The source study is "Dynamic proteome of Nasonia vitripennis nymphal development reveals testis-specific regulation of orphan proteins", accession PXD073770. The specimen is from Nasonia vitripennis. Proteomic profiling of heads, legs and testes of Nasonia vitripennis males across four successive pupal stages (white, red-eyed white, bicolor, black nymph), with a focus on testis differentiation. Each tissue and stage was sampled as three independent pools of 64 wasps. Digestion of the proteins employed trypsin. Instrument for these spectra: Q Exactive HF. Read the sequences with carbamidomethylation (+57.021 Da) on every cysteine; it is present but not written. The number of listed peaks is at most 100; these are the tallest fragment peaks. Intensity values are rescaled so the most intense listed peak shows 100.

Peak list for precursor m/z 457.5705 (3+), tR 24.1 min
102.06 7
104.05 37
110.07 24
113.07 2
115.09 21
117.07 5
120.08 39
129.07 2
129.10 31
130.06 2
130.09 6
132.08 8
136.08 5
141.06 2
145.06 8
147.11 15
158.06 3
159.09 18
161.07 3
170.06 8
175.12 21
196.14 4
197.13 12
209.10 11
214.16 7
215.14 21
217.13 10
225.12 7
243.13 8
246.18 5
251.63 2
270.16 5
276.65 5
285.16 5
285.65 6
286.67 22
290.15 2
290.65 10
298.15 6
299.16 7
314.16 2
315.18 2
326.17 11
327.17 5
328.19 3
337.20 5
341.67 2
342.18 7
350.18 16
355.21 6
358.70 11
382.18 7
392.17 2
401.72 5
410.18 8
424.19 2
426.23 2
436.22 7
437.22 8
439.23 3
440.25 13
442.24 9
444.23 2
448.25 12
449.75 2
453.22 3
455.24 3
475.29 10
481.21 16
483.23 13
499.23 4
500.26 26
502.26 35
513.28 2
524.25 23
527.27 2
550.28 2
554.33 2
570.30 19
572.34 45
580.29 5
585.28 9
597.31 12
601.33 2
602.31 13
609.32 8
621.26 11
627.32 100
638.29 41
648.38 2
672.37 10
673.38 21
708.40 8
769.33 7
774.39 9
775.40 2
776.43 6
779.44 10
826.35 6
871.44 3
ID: WKANPFGGASHAK (confidence 99%)
Modified residues: none
Mass error: +0.4 ppm
Matched intensity: 37%
Bonds covered: 9 of 12
Neutral mass: 1369.690 Da
Residues whose order the peaks leave open: W1-K2, A3-N4, H11-A12
Ion assignments:
mz,ion
110.07,Imm-H
120.08,Imm-F
129.10,y1-H2O
130.09,y1-NH3
147.11,y1
159.09,Imm-W
276.65,y6-H2O^2+
285.65,y6^2+
290.65,b5-NH3^2+
298.15,b2-NH3
299.16,b5^2+
314.16,y7^2+
315.18,b2
337.20,y3-H2O
355.21,y3
436.22,y9^2+
442.24,y4
483.23,b4-NH3
500.26,b4
513.28,y5
570.30,y6
580.29,b5-NH3
597.31,b5
609.32,y7-H2O
627.32,y7
774.39,y8
871.44,y9